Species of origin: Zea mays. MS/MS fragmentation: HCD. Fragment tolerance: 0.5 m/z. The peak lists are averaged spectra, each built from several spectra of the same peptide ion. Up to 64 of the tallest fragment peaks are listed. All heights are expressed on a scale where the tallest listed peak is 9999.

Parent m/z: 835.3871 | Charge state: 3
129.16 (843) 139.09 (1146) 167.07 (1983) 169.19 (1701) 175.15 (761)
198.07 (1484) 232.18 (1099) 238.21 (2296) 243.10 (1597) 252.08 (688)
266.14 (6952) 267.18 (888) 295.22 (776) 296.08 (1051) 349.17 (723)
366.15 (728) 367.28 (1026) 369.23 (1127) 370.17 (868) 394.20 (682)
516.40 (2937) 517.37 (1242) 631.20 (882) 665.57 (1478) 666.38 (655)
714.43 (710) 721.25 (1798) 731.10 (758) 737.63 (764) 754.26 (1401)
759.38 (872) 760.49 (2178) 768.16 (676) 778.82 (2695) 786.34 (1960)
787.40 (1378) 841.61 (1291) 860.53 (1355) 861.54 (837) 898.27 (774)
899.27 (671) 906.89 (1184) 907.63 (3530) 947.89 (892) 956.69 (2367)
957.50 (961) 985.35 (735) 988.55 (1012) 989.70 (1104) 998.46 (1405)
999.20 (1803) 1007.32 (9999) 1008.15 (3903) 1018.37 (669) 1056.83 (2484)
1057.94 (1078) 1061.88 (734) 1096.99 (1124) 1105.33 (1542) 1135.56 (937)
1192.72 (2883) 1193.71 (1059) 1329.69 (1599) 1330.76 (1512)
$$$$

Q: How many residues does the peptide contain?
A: 22 residues long.

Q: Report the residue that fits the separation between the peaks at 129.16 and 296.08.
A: Gap 166.92: serine (S) with phosphorylation, residue mass 167.00.

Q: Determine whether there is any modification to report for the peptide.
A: Affirmative: phosphorylation on S3.

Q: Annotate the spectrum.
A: 175.15 is y1 +R, 232.18 is y2 +G, 369.23 is y3 +H, 516.40 is y4 +F, 631.20 is y5 +D, 759.38 is y6 +Q, 860.53 is y7 +T, 988.55 is y8 +Q, 1135.56 is y9 +F, 1192.72 is y10 +G, 1329.69 is y11 +H, 665.57 is y11++, 786.34 is y13++ +LQ, 906.89 is y15++ +NQ, 956.69 is y16++ +V, 1007.32 is y17++ +T, 1056.83 is y18++ +V, 1105.33 is y19++ +P, 129.16 is b2 +AG, 296.08 is b3 +S(+79.97), 295.22 is b4-H3PO4, 394.20 is b5-H3PO4, 517.37 is y4 iso1, 861.54 is y7 iso1, 1193.71 is y10 iso1, 1330.76 is y11 iso1

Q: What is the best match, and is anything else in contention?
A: AGS(+79.97)PVTVNQLQHGFQTQDFHGR [99%]